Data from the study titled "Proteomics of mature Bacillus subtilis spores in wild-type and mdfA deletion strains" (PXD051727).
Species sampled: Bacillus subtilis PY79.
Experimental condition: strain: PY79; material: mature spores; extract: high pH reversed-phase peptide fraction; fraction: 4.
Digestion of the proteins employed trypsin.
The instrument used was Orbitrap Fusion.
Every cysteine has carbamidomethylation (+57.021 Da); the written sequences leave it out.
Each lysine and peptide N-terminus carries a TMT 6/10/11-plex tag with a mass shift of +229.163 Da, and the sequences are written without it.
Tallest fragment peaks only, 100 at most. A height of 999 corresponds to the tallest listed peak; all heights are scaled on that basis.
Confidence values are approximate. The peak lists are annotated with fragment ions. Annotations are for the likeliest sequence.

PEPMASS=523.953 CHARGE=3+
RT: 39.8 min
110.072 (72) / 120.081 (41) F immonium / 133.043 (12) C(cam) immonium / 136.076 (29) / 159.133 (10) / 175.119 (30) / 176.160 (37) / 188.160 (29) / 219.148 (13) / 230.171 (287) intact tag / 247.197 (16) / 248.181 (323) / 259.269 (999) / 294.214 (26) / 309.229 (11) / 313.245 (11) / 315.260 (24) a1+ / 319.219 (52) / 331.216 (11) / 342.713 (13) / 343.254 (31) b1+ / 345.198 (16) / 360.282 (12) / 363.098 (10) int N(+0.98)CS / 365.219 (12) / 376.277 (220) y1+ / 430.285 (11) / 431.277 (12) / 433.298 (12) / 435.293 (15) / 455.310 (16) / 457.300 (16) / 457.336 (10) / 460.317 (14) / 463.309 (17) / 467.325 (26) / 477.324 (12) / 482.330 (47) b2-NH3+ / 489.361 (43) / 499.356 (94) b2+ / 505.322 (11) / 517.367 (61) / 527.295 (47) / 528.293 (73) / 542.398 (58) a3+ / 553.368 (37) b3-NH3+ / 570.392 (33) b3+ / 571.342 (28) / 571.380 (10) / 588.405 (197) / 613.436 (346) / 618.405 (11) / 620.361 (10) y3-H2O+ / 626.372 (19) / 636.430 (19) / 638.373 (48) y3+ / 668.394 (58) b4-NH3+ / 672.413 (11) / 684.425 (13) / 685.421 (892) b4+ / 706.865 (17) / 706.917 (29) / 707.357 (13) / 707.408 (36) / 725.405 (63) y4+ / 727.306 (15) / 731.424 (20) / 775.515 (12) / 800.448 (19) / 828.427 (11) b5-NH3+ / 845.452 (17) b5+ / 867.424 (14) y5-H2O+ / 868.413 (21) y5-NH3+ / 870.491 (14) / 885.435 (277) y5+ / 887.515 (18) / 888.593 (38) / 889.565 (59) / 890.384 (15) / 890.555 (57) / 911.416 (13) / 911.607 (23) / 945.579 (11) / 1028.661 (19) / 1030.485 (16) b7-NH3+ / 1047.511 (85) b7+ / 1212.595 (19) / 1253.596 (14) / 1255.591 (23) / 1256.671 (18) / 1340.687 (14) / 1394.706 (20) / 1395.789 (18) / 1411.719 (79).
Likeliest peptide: LRAN(+0.98)CSDFK, 99%
Chemical formula: C62[13C]8H114N16[15N]2O20S; Monoisotopic mass: 1568.8387 Da; Matched intensity: 41%; Bond coverage: 8 of 8; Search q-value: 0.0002; Protein: Cell wall hydrolase CwlJ (cwlJ, P42249); Residues: 41-49; Taxon: Bacillus subtilis; Observed mass: 1568.837 Da